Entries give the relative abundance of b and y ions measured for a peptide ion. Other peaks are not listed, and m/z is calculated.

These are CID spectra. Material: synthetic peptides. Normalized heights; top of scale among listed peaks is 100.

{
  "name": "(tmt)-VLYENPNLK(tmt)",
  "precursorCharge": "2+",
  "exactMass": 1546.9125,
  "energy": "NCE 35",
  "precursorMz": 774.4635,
  "mz": [329.239, 350.731, 376.276, 442.323, 489.360, 603.403, 605.386, 700.456, 734.429, 814.498, 848.472, 943.541, 945.524, 1059.567, 1106.604, 1172.651, 1219.688],
  "intensity": [48, 1, 29, 41, 13, 9, 33, 100, 66, 64, 75, 34, 8, 11, 53, 20, 63],
  "assignment": ["b1", "y4²⁺", "y1", "b2", "y2", "y3", "b3", "y4", "b4", "y5", "b5", "y6", "b6", "b7", "y7", "b8", "y8"]
}

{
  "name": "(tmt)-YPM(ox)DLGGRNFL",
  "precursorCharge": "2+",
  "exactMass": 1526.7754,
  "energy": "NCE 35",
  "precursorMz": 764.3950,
  "mz": [393.213, 490.286, 568.282, 606.336, 625.313, 637.322, 663.357, 698.848, 752.349, 776.441, 865.433, 891.468, 922.454, 979.476, 1135.577],
  "intensity": [36, 1, 11, 2, 5, 2, 7, 31, 44, 100, 4, 4, 2, 2, 38],
  "assignment": ["y3", "b2", "y10²⁺", "y5", "b9²⁺", "b3", "y6", "b10²⁺", "b4", "y7", "b5", "y8", "b6", "b7", "b8"]
}

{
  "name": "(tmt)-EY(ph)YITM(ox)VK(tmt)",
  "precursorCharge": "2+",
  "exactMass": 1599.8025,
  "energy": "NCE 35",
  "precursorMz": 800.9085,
  "mz": [359.213, 376.276, 418.759, 475.344, 500.291, 602.242, 622.380, 723.427, 765.306, 836.511, 878.390, 979.438, 999.575, 1126.473, 1225.541, 1242.604],
  "intensity": [18, 100, 2, 30, 1, 11, 21, 64, 32, 12, 44, 11, 10, 17, 59, 14],
  "assignment": ["b1", "y1", "y5²⁺", "y2", "y6²⁺", "b2", "y3", "y4", "b3", "y5", "b4", "b5", "y6", "b6", "b7", "y7"]
}

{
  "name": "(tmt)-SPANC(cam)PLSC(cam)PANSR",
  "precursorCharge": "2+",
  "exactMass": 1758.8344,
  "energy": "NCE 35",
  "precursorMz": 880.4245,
  "mz": [262.151, 317.202, 376.194, 447.231, 485.292, 544.284, 581.261, 599.335, 704.314, 722.327, 759.366, 791.346, 856.418, 904.431, 969.503, 1001.483, 1056.535, 1161.514, 1216.565, 1275.557, 1313.618, 1346.594, 1384.655, 1443.647, 1498.698, 1585.730],
  "intensity": [1, 24, 4, 4, 7, 29, 3, 15, 18, 29, 27, 23, 7, 5, 19, 74, 16, 25, 25, 14, 2, 7, 6, 100, 4, 7],
  "assignment": ["y2", "b1", "y3", "y4", "b3", "y5", "y10²⁺", "b4", "y6", "y13²⁺", "b5", "y7", "b6", "y8", "b7", "y9", "b8", "y10", "b9", "y11", "b10", "y12", "b11", "y13", "b12", "b13"]
}

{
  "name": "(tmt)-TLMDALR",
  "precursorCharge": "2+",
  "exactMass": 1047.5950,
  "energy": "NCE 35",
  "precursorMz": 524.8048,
  "mz": [175.119, 303.157, 331.218, 359.240, 359.699, 444.302, 474.267, 575.342, 605.308, 690.369, 718.392, 761.406, 874.491],
  "intensity": [15, 1, 4, 84, 19, 5, 4, 7, 3, 100, 6, 21, 20],
  "assignment": ["y1", "y5²⁺", "b1", "y3", "y6²⁺", "b2", "y4", "b3", "y5", "b4", "y6", "b5", "b6"]
}

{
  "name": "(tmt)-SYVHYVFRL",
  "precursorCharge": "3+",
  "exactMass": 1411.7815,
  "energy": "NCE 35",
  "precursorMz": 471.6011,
  "mz": [349.205, 358.700, 417.735, 435.271, 440.232, 480.266, 489.766, 534.340, 563.300, 579.334, 697.403, 716.393, 834.462],
  "intensity": [2, 90, 33, 22, 25, 10, 6, 59, 2, 100, 94, 11, 4],
  "assignment": ["y5²⁺", "b4²⁺", "y6²⁺", "y3", "b5²⁺", "b2", "b6²⁺", "y4", "b7²⁺", "b3", "y5", "b4", "y6"]
}

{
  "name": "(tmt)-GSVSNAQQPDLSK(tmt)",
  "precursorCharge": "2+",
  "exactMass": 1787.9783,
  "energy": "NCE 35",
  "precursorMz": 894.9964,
  "mz": [287.192, 374.224, 376.276, 463.308, 473.292, 558.317, 560.324, 576.392, 674.367, 691.419, 745.404, 788.472, 873.463, 916.530, 1001.521, 1044.589, 1098.574, 1115.626, 1213.601, 1229.669, 1316.701, 1326.685, 1413.717, 1415.769, 1502.801],
  "intensity": [2, 7, 11, 16, 12, 2, 9, 78, 21, 6, 20, 100, 35, 10, 75, 11, 2, 12, 70, 8, 19, 9, 6, 4, 2],
  "assignment": ["b1", "b2", "y1", "y2", "b3", "y8²⁺", "b4", "y3", "b5", "y4", "b6", "y5", "b7", "y6", "b8", "y7", "b9", "y8", "b10", "y9", "y10", "b11", "b12", "y11", "y12"]
}

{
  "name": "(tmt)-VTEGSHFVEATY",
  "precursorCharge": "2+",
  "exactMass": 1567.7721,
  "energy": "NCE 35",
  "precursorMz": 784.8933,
  "mz": [283.129, 329.239, 420.724, 483.209, 494.258, 543.793, 559.329, 582.277, 608.314, 616.350, 643.833, 694.356, 703.382, 729.345, 840.441, 866.404, 987.510, 1010.458, 1086.578, 1215.621, 1240.548],
  "intensity": [1, 1, 16, 1, 31, 35, 3, 2, 78, 1, 100, 46, 7, 2, 10, 1, 11, 2, 14, 2, 1],
  "assignment": ["y2", "b1", "b6²⁺", "y4", "b7²⁺", "b8²⁺", "b3", "y5", "b9²⁺", "b4", "b10²⁺", "b11²⁺", "b5", "y6", "b6", "y7", "b7", "y9", "b8", "b9", "y11"]
}

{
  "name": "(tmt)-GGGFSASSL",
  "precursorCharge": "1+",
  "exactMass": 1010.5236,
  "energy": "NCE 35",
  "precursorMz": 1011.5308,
  "mz": [287.192, 344.213, 401.235, 548.303, 635.335, 668.325, 706.372, 725.346, 793.404, 880.436],
  "intensity": [2, 7, 14, 49, 75, 2, 93, 2, 100, 77],
  "assignment": ["b1", "b2", "b3", "b4", "b5", "y7", "b6", "y8", "b7", "b8"]
}

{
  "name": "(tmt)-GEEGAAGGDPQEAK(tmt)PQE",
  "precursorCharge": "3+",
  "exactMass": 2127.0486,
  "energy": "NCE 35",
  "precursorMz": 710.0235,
  "mz": [373.172, 578.314, 635.827, 664.338, 673.335, 692.849, 730.430, 744.373, 801.467, 878.449, 930.509, 973.442],
  "intensity": [28, 11, 1, 6, 2, 2, 6, 2, 4, 100, 1, 12],
  "assignment": ["y3", "y8²⁺", "y9²⁺", "y10²⁺", "b5", "y11²⁺", "y4", "b6", "y5", "b14²⁺", "y6", "b9"]
}